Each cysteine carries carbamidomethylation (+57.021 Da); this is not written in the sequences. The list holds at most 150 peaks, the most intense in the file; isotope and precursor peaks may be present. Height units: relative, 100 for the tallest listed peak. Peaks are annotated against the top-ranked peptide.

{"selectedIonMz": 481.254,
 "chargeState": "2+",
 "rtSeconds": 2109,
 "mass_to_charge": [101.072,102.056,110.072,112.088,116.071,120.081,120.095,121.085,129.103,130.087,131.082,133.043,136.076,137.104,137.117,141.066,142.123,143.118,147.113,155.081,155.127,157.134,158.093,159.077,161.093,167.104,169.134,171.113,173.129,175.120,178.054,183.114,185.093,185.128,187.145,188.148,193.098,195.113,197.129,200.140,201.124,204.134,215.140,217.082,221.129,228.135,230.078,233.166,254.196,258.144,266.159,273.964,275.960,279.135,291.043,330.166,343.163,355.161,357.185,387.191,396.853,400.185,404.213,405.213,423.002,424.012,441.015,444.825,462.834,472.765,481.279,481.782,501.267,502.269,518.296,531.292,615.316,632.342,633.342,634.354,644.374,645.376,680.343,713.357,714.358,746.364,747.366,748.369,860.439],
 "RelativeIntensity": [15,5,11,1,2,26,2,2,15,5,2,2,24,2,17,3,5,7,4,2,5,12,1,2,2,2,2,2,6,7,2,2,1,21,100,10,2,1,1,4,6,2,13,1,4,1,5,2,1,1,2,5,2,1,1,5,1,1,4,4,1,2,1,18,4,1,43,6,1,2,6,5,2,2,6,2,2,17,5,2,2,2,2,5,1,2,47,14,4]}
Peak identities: a(2) at 187.145; y(6) at 747.366; imm Y at 136.076; y(1) at 185.128; y(3) at 405.213; y(5) at 632.342; y(6) 13C at 748.369; b(2) at 215.140; a(2) 13C at 188.148; int. LG-CO at 143.118; y(4) at 518.296; b(3) at 330.166; y(5) 13C at 633.342; int. DN at 230.078; int. NL-CO at 200.140; y(4)-NH3 at 501.267; y(5)-NH3 at 615.316; int. LG at 171.113; int. DNLG at 400.185; b(2)-H2O at 197.129; int. NL at 228.135; int. LDN at 343.163
Likeliest peptide: TLDNLGYR(+10) [high]
Elemental formula: C35[13C]6H66N8[15N]4O14 | Theoretical neutral mass: 960.4904 Da | Share of listed intensity explained: 50% | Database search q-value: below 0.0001 | Measured neutral mass: 960.493 Da | Stretches of unproven order: T1-L2, G6-Y7

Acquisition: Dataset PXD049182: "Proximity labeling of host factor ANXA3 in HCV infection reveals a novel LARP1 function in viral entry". Sample conditions: organism: Homo sapiens; hepatitis C virus; strain: Huh7.5; material: cell lysate streptavidin pull-down; extract: biotinylated proteins, streptavidin enrichment, in-gel trypsin digest. The protease here was trypsin. MS/MS on Q Exactive, fragmentation by HCD.